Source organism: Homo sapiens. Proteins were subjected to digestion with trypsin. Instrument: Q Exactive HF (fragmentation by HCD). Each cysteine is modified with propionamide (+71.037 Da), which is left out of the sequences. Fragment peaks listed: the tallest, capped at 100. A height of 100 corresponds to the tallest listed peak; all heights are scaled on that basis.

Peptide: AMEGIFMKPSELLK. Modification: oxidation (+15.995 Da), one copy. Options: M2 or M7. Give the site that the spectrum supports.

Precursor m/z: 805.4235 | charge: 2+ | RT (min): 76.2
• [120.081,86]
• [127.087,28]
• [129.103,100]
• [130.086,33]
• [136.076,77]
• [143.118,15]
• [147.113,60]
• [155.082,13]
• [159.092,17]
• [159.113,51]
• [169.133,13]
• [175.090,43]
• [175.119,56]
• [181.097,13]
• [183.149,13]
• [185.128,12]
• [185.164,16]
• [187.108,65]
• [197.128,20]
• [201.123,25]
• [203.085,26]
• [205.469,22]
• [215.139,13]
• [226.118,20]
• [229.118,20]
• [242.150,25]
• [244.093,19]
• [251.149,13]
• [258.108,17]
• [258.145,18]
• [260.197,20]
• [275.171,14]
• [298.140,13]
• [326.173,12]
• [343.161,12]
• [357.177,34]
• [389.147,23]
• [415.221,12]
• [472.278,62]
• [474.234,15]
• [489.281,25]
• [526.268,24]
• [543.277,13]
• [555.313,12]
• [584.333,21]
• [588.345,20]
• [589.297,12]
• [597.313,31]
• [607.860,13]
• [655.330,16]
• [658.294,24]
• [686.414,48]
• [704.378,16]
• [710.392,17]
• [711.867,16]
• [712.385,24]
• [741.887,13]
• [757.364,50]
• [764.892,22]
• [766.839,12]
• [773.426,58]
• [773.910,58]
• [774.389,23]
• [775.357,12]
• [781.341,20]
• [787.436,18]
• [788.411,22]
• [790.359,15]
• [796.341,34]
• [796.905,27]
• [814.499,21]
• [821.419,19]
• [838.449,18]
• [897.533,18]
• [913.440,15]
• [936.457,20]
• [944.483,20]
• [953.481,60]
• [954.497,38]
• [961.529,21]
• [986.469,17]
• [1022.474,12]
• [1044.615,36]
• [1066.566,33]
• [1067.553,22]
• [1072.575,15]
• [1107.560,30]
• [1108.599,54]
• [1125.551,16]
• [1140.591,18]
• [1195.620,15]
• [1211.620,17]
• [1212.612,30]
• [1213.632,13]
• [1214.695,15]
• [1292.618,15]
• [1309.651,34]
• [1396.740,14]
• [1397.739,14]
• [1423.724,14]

The site of modification is M7; the peptide is AMEGIFM(+15.99)KPSELLK. Judged by b2 at 203.085, b4 at 389.147 and y9 at 1108.599, the fit is to M7 and not to M2.

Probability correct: 0.99
Explained peaks: y1 at 147.11; y2 at 260.20; y6 at 686.41; y7 at 814.50; y8 at 961.53; y9 at 1108.60; y12^2 at 704.38; b2 at 203.09; b4 at 389.15; b7 at 796.34; y1-H2O at 129.10; y1-NH3 at 130.09; y8-CH4SO at 897.53; a2 at 175.09; precursor-NH3^2 at 796.91; imm F at 120.08